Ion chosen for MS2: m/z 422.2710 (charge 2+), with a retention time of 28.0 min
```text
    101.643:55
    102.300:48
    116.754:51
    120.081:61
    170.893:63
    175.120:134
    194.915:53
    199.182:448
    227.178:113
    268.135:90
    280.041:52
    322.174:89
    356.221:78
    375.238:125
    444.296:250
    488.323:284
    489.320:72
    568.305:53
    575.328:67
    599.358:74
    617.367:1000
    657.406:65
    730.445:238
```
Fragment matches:
ion	m/z
y1 +R	175.120
y3 +LS	375.238
y4 +L	488.323
y5 +E	617.367
y6 +L	730.445
b2 +LL	227.178
b3 +E	356.221
y5-18	599.358
a2	199.182
Possible peptides:
1) LLELLSR [probable, 85%]
2) LLEILSR [unlikely, 10%]
Leucine and isoleucine cannot be told apart here.
Calculated mass: 842.5226 Da; Intensity explained: 70%; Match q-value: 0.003; Observed mass: 842.527 Da

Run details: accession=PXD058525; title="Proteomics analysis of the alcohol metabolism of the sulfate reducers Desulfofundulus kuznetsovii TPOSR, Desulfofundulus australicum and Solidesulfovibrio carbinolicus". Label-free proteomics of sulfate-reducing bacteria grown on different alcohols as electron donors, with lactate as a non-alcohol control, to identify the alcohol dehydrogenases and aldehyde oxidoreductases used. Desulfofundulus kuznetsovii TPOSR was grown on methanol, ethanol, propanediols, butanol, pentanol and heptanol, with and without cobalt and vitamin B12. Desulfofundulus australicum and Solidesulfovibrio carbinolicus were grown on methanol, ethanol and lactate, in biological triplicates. Experimental condition: material: cells; genotype: wild type; treatment: electron donor: ethanol; dose: 20 mM; medium: sulfate basal medium with cobalt and vitamin B12; time: mid-exponential phase. enzyme=trypsin. Spectra from Orbitrap Exploris 480, fragmentation method HCD.